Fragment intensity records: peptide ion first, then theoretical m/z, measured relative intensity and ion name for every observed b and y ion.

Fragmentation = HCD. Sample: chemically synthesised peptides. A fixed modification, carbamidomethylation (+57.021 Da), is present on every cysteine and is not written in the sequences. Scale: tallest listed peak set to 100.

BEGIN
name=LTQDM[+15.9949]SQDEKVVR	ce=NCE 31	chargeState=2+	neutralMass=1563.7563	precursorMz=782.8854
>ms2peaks
175.119 [53.0] = y1+
215.139 [19.0] = b2+
274.187 [37.0] = y2+
343.198 [3.0] = b3+
373.256 [39.0] = y3+
458.225 [23.0] = b4+
501.351 [25.0] = y4+
554.277 [33.0] = y9++
605.260 [6.0] = b5+
611.790 [29.0] = y10++
630.393 [47.0] = y5+
675.820 [71.0] = y11++
726.343 [100.0] = y12++
745.420 [40.0] = y6+
820.351 [4.0] = b7+
873.479 [24.0] = y7+
935.378 [6.0] = b8+
960.511 [81.0] = y8+
1064.420 [6.0] = b9+
1107.546 [35.0] = y9+
1222.573 [56.0] = y10+
1291.583 [9.0] = b11+
1350.632 [19.0] = y11+
1390.652 [9.0] = b12+
END

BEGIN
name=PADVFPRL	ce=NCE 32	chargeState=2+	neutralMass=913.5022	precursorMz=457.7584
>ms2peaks
132.102 [3.0] = y1+
169.097 [25.0] = b2+
284.124 [38.0] = b3+
288.203 [2.0] = y2+
383.193 [5.0] = b4+
385.256 [21.0] = y3+
392.211 [1.0] = b7++
530.261 [2.0] = b5+
532.324 [36.0] = y4+
631.393 [63.0] = y5+
746.420 [89.0] = y6+
817.457 [100.0] = y7+
END

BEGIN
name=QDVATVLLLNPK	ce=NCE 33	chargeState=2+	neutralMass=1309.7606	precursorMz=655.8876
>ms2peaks
147.113 [11.0] = y1+
244.093 [95.0] = b2+
244.166 [99.0] = y2+
343.161 [63.0] = b3+
358.208 [74.0] = y3+
414.198 [9.0] = b4+
471.293 [42.0] = y4+
515.246 [4.0] = b5+
584.377 [55.0] = y5+
614.314 [2.0] = b6+
697.461 [100.0] = y6+
727.398 [1.0] = b7+
796.529 [54.0] = y7+
897.577 [67.0] = y8+
968.614 [69.0] = y9+
1067.682 [28.0] = y10+
1182.709 [10.0] = y11+
END

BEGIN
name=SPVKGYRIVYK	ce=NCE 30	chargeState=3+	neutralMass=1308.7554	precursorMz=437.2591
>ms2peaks
147.113 [28.6] = y1+
185.092 [30.4] = b2+
284.160 [12.5] = b3+
310.176 [28.6] = y2+
449.761 [37.5] = y7++
500.801 [50.0] = b9++
513.808 [100.0] = y8++
563.343 [98.2] = y9++
582.332 [21.4] = b10++
611.869 [35.7] = y10++
898.515 [23.2] = y7+
END

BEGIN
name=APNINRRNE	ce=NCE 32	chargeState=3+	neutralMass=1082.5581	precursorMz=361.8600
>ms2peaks
148.060 [1.0] = y1+
169.097 [2.0] = b2+
344.678 [4.0] = y5++
401.220 [15.0] = y6++
418.204 [3.0] = y3+
458.241 [100.0] = y7++
506.768 [49.0] = y8++
END